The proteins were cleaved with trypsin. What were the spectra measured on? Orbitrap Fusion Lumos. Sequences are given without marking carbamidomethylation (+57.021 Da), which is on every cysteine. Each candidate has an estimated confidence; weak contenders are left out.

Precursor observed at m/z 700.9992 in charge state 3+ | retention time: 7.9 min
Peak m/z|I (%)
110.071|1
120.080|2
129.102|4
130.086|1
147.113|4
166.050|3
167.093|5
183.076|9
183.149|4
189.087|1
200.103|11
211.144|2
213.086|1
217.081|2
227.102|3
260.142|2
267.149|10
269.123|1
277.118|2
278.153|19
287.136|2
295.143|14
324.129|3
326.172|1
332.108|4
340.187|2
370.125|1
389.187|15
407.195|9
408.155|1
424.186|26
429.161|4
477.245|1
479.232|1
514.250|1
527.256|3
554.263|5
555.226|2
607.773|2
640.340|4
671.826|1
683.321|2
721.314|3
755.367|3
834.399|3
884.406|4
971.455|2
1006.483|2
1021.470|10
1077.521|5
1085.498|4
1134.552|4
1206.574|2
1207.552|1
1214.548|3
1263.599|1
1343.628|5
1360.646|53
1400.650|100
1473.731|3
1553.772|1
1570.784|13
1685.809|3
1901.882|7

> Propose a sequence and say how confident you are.
AQSEDPLPELHEDLHNEK
Posterior probability: 99%

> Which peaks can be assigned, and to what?
147.113,y1
527.256,y4
640.340,y5
755.367,y6
884.406,y7
1021.470,y8
1134.552,y9
1263.599,y10
1360.646,y11
1473.731,y12
1570.784,y13
1685.809,y14
1901.882,y16
200.103,b2
287.136,b3
129.102,y1-H2O
130.086,y1-NH3
1343.628,y11-NH3
671.826,y11-H2O++
834.399,y14-H2O++
183.076,b2-NH3
269.123,b3-H2O
326.172,DPL internal
332.108,SED internal
340.187,LPE internal
429.161,SEDP internal
477.245,PELH internal
721.314,PELHED internal
110.071,imm(H)

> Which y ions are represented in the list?
y1, y4, y5, y6, y7, y8, y9, y10, y11, y12, y13, y14 and y16.